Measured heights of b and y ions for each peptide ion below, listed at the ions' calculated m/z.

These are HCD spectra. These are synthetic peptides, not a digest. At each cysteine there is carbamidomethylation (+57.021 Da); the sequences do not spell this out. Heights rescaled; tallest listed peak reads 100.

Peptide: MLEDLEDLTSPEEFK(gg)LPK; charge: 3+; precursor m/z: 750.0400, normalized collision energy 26
147.113 3 y1+
244.166 42 y2+
245.132 64 b2+
357.250 15 y3+
373.732 1 y5++
374.174 13 b3+
489.201 14 b4+
551.301 100 y8++
594.817 36 y9++
599.388 10 y4+
602.285 6 b5+
645.340 8 y10++
701.882 5 y11++
731.328 7 b6+
746.456 14 y5+
759.396 10 y12++
823.917 16 y13++
846.355 18 b7+
875.499 12 y6+
880.459 9 y14++
937.973 19 y15++
959.439 9 b8+
1002.494 64 y16++
1002.977 64 b16++
1004.541 9 y7+
1059.036 18 y17++
1060.487 5 b9+
1101.594 70 y8+
1147.519 3 b10+
1188.626 32 y9+
1289.674 19 y10+
1402.758 3 y11+
1517.785 3 y12+

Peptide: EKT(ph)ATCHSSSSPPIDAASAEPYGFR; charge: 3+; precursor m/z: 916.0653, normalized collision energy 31
175.119 6 y1+
258.145 3 b2+
320.166 2 y5++
379.209 6 y3+
639.325 52 y5+
697.341 4 y13++
725.787 3 b13++
745.867 100 y14++
768.367 22 y6+
839.405 26 y7+
839.843 6 b15++
875.361 4 b16++
926.437 57 y8+
997.474 45 y9+
1068.511 34 y10+
1183.538 42 y11+
1256.461 8 b11+
1296.622 9 y12+
1393.675 27 y13+
1490.727 7 y14+

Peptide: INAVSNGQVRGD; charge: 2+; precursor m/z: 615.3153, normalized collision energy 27
134.045 2 y1+
228.134 41 b2+
299.171 58 b3+
347.167 11 y3+
398.240 12 b4+
446.236 8 y4+
466.233 2 y9++
485.272 2 b5+
501.752 5 y10++
520.286 2 b10++
558.773 4 y11++
574.294 4 y5+
599.315 2 b6+
631.316 15 y6+
745.359 19 y7+
832.391 100 y8+
931.459 28 y9+
1002.496 40 y10+
1116.539 11 y11+

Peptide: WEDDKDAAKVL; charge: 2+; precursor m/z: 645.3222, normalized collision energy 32
132.102 12 y1+
231.170 69 y2+
316.129 48 b2+
359.265 23 y3+
431.156 5 b3+
487.761 14 y9++
501.340 7 y5+
530.241 51 b9++
546.183 12 b4+
552.283 10 y10++
579.775 100 b10++
616.366 12 y6+
674.278 13 b5+
744.461 7 y7+
789.305 20 b6+
859.488 10 y8+
860.342 27 b7+
931.379 92 b8+
974.515 47 y9+
1059.474 45 b9+
1103.558 23 y10+

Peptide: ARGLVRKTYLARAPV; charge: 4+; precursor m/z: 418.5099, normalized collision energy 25
118.086 2 y1+
215.139 8 y2+
228.146 1 b2+
249.163 1 b5++
257.161 1 y5++
286.176 2 y3+
313.703 7 y6++
327.214 1 b6++
349.214 8 b9+++
386.908 16 b10+++
391.261 5 b7++
395.235 1 y7++
398.251 2 b4+
410.587 1 b11+++
441.785 4 b8++
442.277 14 y4+
462.621 37 b12+++
462.958 22 y12+++
486.300 100 b13+++
513.314 77 y5+
518.651 4 b14+++
523.317 23 b9++
579.859 4 b10++
626.398 15 y6+
789.462 1 y7+

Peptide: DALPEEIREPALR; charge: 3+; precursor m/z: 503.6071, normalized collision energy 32
175.119 3 y1+
187.071 10 b2+
300.155 2 b3+
427.764 5 y7++
456.293 3 y4+
492.285 5 y8++
556.807 6 y9++
605.333 100 y10++
661.875 11 y11++

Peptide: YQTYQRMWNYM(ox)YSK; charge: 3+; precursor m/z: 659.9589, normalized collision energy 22
147.113 3 y1+
234.145 1 y2+
292.129 33 b2+
393.177 4 b3+
579.263 1 b8++
636.285 1 b9++
647.789 4 y9++
707.307 2 y5+
711.818 6 y10++
793.350 15 y11++
821.350 4 y6+
843.874 100 y12++
907.903 7 y13++

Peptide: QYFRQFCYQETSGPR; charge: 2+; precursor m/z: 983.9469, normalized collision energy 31
175.119 11 y1+
272.172 9 y2+
292.129 26 b2+
329.193 28 y3+
416.225 26 y4+
439.198 16 b3+
517.273 100 y5+
595.299 32 b4+
646.315 22 y6+
723.357 10 b5+
764.852 14 y12++
774.374 31 y7+
838.386 21 y13++
870.426 10 b6+
919.918 10 y14++
937.437 31 y8+
1030.456 12 b7+
1097.468 51 y9+
1193.520 14 b8+
1244.536 47 y10+
1321.578 17 b9+
1372.595 53 y11+
1450.621 59 b10+
1551.669 12 b11+
1638.701 24 b12+
1695.722 22 b13+

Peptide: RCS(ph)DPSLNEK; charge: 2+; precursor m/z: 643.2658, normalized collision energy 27
147.113 22 y1+
276.155 11 y2+
317.139 19 b2+
390.198 20 y3+
503.282 6 y4+
599.164 76 b4+
687.367 100 y6+
783.249 6 b6+
802.394 10 y7+
896.333 19 b7+
969.392 8 y8+
1010.376 12 b8+
1139.419 27 b9+

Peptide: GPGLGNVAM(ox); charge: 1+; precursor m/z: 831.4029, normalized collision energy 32
155.081 24 b2+
166.053 33 y1+
212.103 39 b3+
237.090 100 y2+
325.187 43 b4+
336.159 22 y3+
382.208 22 b5+
450.202 9 y4+
496.251 35 b6+
507.223 22 y5+
595.320 76 b7+
620.307 9 y6+
666.357 48 b8+
677.329 7 y7+
774.381 11 y8+

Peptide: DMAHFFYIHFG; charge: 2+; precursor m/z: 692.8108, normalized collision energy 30
223.108 34 y2+
247.075 25 b2+
318.112 4 b3+
360.167 94 y3+
455.171 56 b4+
456.689 3 b7++
473.251 11 y4+
534.259 61 y8++
569.777 20 y9++
581.761 78 b9++
602.239 42 b5+
635.297 11 y10++
636.314 13 y5+
655.295 9 b10++
749.308 36 b6+
912.371 85 b7+
930.451 31 y7+
1025.455 100 b8+
1067.510 14 y8+
1138.547 5 y9+
1162.514 5 b9+